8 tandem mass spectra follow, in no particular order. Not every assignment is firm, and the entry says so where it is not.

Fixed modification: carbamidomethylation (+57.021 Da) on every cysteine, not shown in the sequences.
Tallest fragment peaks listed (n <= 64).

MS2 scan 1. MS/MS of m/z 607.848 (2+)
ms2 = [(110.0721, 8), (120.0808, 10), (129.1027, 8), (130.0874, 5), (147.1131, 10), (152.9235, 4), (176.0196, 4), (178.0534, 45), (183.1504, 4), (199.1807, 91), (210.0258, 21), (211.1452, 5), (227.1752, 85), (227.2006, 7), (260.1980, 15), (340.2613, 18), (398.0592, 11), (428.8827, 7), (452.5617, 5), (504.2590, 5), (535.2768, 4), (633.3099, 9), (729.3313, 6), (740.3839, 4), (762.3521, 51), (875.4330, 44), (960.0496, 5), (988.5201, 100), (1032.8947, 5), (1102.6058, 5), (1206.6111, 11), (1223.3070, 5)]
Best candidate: LLLLEEEDLK [very strong]
Fragment matches: 147.1131 y1, 260.1980 y2, 633.3099 y5, 762.3521 y6, 875.4330 y7, 988.5201 y8, 227.1752 b2, 340.2613 b3, 129.1027 y1-H2O, 130.0874 y1-NH3, 199.1807 a2

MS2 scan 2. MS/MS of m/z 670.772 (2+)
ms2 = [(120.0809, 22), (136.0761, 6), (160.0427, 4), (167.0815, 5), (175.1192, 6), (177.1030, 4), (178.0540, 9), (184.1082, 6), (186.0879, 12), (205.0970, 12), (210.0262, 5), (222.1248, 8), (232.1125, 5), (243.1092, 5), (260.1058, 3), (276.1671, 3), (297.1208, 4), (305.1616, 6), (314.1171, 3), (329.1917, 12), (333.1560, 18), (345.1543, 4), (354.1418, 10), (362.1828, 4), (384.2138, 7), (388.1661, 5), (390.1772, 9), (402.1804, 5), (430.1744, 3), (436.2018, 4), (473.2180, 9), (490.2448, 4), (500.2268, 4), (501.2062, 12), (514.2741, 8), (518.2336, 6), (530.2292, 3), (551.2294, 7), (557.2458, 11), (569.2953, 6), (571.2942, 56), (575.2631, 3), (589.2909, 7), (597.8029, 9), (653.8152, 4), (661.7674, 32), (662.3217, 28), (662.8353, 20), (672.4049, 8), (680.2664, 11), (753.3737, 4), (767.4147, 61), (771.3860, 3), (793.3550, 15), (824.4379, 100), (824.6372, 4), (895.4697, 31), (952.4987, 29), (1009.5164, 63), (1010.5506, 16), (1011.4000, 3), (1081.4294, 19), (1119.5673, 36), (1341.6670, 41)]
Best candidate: QMAGCLEDCTR [strong]
Fragment matches: 175.1192 y1, 276.1671 y2, 436.2018 y3, 551.2294 y4, 680.2664 y5, 793.3550 y6, 1081.4294 y9, 260.1058 b2, 388.1661 b4, 314.1171 b3-NH3, 232.1125 a2, 661.7674 parent-H2O++

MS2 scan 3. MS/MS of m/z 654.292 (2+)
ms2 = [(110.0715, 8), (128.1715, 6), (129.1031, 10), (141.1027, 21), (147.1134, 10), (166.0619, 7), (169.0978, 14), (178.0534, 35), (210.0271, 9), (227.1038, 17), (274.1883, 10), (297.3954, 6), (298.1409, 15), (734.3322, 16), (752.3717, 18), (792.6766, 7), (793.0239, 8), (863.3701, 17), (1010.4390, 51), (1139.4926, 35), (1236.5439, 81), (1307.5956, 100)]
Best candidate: APEFEDSEEVR [very strong]
Fragment matches: 274.1883 y2, 734.3322 y6, 863.3701 y7, 1010.4390 y8, 1139.4926 y9, 1236.5439 y10, 169.0978 b2, 298.1409 b3, 141.1027 a2, 227.1038 internal PE

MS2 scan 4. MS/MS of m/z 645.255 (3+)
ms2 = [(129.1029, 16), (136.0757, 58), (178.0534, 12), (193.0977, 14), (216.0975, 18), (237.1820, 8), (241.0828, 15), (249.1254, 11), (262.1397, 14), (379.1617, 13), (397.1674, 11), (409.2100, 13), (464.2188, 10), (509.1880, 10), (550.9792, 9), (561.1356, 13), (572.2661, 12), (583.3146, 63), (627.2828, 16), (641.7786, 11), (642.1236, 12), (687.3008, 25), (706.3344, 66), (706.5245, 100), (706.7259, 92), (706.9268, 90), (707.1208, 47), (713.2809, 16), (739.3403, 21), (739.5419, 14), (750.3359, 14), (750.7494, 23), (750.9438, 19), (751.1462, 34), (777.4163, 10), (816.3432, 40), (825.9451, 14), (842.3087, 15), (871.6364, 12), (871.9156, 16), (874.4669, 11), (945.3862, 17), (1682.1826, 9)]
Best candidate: EDDGKGEEEEEDYFDK [strong]
Fragment matches: 262.1397 y2, 409.2100 y3, 687.3008 y5, 816.3432 y6, 945.3862 y7, 129.1029 y1-H2O, 713.2809 b7-H2O, 136.0757 immonium Y

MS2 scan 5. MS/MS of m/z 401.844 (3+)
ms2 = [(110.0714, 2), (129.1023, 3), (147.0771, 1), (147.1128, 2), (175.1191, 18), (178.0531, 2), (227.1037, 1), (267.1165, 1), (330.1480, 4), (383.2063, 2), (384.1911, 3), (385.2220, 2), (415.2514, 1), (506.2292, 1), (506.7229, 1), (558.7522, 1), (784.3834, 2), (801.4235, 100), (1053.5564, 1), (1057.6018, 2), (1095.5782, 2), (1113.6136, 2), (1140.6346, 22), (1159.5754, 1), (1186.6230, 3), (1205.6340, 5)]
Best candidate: SSQCHTGSSPR [weak]
Fragment matches: 175.1191 y1, 558.7522 y10++, 506.2292 y9-H2O++, 506.7229 y9-NH3++, 147.0771 a2, 110.0714 immonium H

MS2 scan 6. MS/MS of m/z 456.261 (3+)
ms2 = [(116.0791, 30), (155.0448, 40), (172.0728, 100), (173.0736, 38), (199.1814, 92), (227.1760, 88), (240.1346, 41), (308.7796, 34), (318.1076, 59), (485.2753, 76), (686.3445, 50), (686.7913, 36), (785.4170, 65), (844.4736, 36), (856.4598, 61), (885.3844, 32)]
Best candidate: GNIILAVSDHISK [strong]
Fragment matches: 686.3445 y6, 785.4170 y7, 856.4598 y8, 485.2753 y9++, 172.0728 b2, 155.0448 b2-NH3, 199.1814 internal II-CO, 227.1760 internal II

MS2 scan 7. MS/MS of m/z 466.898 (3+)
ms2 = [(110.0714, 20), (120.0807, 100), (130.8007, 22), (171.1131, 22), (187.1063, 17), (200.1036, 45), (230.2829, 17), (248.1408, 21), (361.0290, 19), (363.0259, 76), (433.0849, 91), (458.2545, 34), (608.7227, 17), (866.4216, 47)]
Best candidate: AQQACIEAKHDK [weak]
Fragment matches: 200.1036 b2, 110.0714 immonium H

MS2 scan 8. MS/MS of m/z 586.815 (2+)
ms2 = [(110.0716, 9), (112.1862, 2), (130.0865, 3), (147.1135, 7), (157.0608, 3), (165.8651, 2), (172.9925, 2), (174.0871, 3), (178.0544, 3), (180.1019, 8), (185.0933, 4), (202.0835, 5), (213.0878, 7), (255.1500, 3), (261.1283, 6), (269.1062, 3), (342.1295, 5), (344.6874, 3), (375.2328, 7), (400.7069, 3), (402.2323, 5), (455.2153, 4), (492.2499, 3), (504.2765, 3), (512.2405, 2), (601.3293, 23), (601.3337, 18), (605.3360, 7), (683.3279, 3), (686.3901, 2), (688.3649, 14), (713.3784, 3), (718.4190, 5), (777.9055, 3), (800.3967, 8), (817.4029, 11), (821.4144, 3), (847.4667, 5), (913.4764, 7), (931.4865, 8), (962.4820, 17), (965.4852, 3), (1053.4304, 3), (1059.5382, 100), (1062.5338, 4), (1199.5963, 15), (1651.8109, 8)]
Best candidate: IPDEIIDMVK [very strong]
Fragment matches: 147.1135 y1, 492.2499 y4, 605.3360 y5, 718.4190 y6, 847.4667 y7, 962.4820 y8, 1059.5382 y9, 455.2153 b4, 130.0865 y1-NH3, 185.0933 internal PD-CO, 213.0878 internal PD, 342.1295 internal PDE, 683.3279 internal PDEIID

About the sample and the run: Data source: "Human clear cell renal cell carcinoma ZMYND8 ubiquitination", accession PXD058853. This one is from Homo sapiens. Proteolytic enzyme: trypsin. Analysis was carried out on LTQ Orbitrap Elite. Where isotope peaks gave a fragment's charge, it was converted to its singly charged m/z.